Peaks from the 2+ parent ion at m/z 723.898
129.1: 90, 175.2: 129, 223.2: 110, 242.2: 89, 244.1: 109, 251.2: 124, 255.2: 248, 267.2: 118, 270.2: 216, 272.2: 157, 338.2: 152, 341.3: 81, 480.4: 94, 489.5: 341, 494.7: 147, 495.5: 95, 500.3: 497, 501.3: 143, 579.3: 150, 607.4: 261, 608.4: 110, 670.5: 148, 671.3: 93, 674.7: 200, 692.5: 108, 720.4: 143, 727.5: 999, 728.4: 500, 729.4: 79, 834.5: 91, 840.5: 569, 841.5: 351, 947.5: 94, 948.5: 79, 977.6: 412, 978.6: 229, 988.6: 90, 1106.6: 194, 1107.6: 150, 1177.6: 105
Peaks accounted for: {"a2": 129.1, "y1": 175.2, "a3": 242.2, "y2-NH3": 255.2, "b3": 270.2, "y2": 272.2, "b4": 341.3, "y9^2": 489.5, "y4": 500.3, "y4 isotope": 501.3, "a6": 579.3, "b6": 607.4, "b6 isotope": 608.4, "y6": 670.5, "y13^2": 674.7, "a7": 692.5, "b7": 720.4, "y7": 727.5, "y7 isotope": 728.4, "b9": 834.5, "y8": 840.5, "y8 isotope": 841.5, "b10": 947.5, "y9": 977.6, "y9 isotope": 978.6, "y10": 1106.6, "y10 isotope": 1107.6, "y11": 1177.6}
Top hit: VGLAEHLGGIPMPR
Match confidence: near certain
PTMs: none; Elemental formula: C64H107N19O17S

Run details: Organism(s): Mycolicibacterium smegmatis. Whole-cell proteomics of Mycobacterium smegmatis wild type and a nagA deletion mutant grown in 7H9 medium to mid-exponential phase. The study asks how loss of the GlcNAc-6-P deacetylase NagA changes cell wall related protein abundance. Sample conditions: material: whole cells; medium: Middlebrook 7H9; time: mid-exponential phase (OD600 0.8); genotype: wild type. Enzyme used for proteolysis: trypsin. Source instrument: Orbitrap Fusion. Expect fragment mass errors of up to 0.5 m/z.